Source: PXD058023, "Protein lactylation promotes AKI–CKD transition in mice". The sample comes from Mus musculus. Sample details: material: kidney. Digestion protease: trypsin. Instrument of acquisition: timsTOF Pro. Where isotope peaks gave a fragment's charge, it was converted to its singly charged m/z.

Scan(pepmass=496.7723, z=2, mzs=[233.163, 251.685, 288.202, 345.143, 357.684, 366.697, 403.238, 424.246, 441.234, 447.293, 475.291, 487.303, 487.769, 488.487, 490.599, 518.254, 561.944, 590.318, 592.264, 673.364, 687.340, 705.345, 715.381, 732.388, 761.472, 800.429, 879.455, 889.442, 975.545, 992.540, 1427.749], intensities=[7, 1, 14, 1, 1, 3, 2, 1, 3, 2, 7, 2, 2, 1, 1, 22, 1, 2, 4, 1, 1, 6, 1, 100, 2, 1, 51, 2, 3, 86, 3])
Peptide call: LFK(+86.04)DDIR [90%]
Modifications: hydroxyisobutyrylation on K3
Chemical formula: C45H73N11O14
Calculated mass: 991.5338 Da
Mass error: -3.8 ppm
Protein's organism: Mus musculus
Observed mass: 991.530 Da
Residues whose order the peaks leave open: I6-R7
Labelled peaks:
- 233.163: a2
- 288.202: y2
- 366.697: y5²⁺
- 447.293: a3
- 475.291: b3
- 487.769: precursor-H2O²⁺
- 518.254: y4
- 590.318: b4
- 592.264: internal-FK(+86.04)DD
- 687.340: b5-H2O
- 705.345: b5
- 732.388: y5
- 879.455: y6
- 992.540: precursor